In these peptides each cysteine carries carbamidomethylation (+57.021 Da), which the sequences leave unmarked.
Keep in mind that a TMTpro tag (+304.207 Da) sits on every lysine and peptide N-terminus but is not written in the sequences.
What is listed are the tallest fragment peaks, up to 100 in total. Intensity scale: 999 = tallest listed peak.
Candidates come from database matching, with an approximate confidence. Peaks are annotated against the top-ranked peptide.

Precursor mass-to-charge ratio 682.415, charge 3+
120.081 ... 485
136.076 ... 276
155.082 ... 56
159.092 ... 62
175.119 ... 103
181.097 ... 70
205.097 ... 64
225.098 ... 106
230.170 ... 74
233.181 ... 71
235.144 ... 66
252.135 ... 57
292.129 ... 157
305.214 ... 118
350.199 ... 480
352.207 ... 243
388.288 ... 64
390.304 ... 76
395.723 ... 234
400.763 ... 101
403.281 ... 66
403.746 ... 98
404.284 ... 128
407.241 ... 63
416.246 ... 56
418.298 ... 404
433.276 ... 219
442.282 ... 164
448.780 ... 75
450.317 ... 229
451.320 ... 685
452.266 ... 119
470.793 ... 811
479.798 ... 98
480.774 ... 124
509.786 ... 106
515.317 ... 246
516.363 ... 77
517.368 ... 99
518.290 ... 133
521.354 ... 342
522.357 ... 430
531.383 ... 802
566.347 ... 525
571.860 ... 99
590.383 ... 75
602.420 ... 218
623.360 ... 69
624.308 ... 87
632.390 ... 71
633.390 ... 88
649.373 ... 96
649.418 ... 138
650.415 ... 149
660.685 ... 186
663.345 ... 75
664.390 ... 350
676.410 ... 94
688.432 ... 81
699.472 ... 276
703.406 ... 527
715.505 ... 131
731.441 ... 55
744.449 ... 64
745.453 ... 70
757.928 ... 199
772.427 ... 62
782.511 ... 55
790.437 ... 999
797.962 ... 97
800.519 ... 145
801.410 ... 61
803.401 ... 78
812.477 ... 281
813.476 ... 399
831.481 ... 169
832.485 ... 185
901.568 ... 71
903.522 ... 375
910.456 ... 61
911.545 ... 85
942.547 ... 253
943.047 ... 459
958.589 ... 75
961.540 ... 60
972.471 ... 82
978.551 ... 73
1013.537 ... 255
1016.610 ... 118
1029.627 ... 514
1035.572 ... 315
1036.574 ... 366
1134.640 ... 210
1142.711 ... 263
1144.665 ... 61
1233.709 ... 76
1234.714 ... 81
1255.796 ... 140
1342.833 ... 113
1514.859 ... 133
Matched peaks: 451.320 y1+ +K | 566.347 y2+ +D | 703.406 y3+ +H | 352.207 y3++ | 790.437 y4+ +S | 395.723 y4++ | 903.522 y5+ +I | 452.266 y5++ | 1016.610 y6+ +L | 1144.665 y8+ +GA | 623.360 y9++ +T | 1514.859 y12+ +PAT | 757.928 y12++ | 418.298 b1+ +L | 531.383 b2+ +L | 699.472 b4+ +PA | 800.519 b5+ +T | 901.568 b6+ +T | 958.589 b7+ +G | 1029.627 b8+ +A | 1142.711 b9+ +L | 1255.796 b10+ +I | 1342.833 b11+ +S | 797.962 b13++ +HD | 772.427 y4-H2O+ | 782.511 b5-H2O+ | 731.441 b12-H2O++ | 390.304 a1+ | 676.410 parent-H2O+++ | 305.214 cleaved tag
Likeliest peptide: LLPATTGALISHDK (confidence 99%)
PTMs: only the fixed ones; Chemical formula: C80[13C]14H159N19[15N]4O26; Theoretical neutral mass: 2044.2178 Da; Matched intensity: 40%; Bond coverage: 12 of 13; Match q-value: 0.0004; From protein: Huntingtin (Htt, P42859); Residues: 2560-2573; Species: Mus musculus; Measured neutral mass: 2044.223 Da; Specificity: one end was not made by the enzyme; Residues the ladder does not order: P3-A4

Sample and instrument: The sample analysed here came from Mus musculus. Experimental condition: extract: streptavidin-enriched biotinylated proteins; fraction: fraction 10. Cleavage enzyme: trypsin. Fragmentation used: HCD.